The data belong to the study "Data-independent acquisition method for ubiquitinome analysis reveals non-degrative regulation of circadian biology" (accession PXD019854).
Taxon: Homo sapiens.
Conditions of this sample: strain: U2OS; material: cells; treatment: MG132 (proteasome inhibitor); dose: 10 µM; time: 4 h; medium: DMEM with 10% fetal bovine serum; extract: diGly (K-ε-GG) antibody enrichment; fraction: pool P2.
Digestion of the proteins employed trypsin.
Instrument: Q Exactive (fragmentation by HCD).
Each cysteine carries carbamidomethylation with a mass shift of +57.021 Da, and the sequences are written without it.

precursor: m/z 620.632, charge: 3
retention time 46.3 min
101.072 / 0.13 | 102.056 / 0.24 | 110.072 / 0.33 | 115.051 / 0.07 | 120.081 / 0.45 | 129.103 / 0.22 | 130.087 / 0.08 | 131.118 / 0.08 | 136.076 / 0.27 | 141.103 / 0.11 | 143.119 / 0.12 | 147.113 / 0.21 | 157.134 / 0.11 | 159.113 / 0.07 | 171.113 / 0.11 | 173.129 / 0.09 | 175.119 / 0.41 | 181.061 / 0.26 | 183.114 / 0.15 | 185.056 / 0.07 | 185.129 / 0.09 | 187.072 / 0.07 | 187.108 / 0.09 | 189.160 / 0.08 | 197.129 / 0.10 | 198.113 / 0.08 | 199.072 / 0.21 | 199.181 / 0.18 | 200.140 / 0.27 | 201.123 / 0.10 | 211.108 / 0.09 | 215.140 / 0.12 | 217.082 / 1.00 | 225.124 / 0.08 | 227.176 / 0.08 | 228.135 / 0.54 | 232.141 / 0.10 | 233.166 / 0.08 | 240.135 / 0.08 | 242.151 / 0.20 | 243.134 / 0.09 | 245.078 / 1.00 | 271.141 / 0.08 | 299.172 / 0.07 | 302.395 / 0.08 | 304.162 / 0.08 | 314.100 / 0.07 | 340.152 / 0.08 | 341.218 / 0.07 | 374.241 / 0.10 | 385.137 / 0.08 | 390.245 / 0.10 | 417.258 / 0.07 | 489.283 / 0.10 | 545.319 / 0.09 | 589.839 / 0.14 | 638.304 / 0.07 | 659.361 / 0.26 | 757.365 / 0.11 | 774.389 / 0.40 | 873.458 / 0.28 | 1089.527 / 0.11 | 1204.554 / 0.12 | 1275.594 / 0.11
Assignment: DELNLADSEVDNQK(gg)R
How sure: very strong
Modifications: a diglycine remnant of ubiquitin on K14 | Molecular formula: C74H122N24O32 | Theoretical neutral mass: 1858.8657 Da | Matched intensity: 42% | Backbone bonds with an ion: 10 of 14 | Source protein: Structural maintenance of chromosomes protein 6 (SMC6, Q96SB8) | Residues: 799-813 | Protein's organism: Homo sapiens | Measured neutral mass: 1858.874 Da | Order not shown by the fragments: D1-E2, L3-L5, S8-E9
Ion assignments: [(217.082, "a2"), (245.078, "b2"), (175.119, "y1"), (774.389, "y5"), (873.458, "y6"), (659.361, "y4"), (102.056, "imm(E)"), (101.072, "imm(Q)"), (1204.554, "y9"), (1275.594, "y10"), (1089.527, "y8"), (757.365, "y5-NH3"), (545.319, "y3"), (340.152, "b3-H2O"), (638.304, "y10++"), (341.218, "internal-LNL"), (299.172, "internal-NLA"), (417.258, "y2")]